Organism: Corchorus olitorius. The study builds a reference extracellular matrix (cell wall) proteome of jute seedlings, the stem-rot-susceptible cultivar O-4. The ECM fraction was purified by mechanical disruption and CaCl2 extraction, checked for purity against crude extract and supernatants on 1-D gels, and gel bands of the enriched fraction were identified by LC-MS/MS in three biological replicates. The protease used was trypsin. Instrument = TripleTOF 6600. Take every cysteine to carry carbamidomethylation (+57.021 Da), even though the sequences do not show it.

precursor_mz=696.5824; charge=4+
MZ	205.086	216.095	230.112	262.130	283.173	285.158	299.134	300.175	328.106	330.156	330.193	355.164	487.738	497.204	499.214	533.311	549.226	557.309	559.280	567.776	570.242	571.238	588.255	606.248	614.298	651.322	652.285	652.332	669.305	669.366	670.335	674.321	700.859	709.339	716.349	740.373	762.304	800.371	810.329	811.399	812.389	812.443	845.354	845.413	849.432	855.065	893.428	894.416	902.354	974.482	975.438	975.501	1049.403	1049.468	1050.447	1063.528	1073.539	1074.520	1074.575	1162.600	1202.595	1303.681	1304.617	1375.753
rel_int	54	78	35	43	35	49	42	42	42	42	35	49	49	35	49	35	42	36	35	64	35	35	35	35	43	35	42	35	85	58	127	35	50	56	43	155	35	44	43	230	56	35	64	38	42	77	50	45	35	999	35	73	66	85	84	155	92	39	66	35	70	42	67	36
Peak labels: 669.305 (y5) | 740.373 (y6 +A) | 811.399 (y7 +A) | 974.482 (y8 +Y) | 487.738 (y8++) | 1073.539 (y9 +V) | 1202.595 (y10 +E) | 652.332 (y11++ +T) | 709.339 (y12++ +N) | 606.248 (b6) | 1049.468 (b10) | 651.322 (y5-H2O) | 652.285 (y5-NH3) | 588.255 (b6-H2O) | 716.349 (b7-H2O) | 216.095 (internal-TN) | 812.389 (y7 isotope) | 975.501 (y8 isotope)
Best candidate: GFGTNEKGEEIGFNTEVYAAHEIDR
Estimated confidence: probable
Modified residues: none | Elemental formula: C121H179N33O43 | Precursor error: +6.1 ppm | Intensity explained: 50% | Bonds covered: 10 of 24 | From protein: 3-isopropylmalate dehydrogenase (COLO4_10077, A0A1R3KA54) | Protein positions: 190-214 | Neutral mass: 2782.300 Da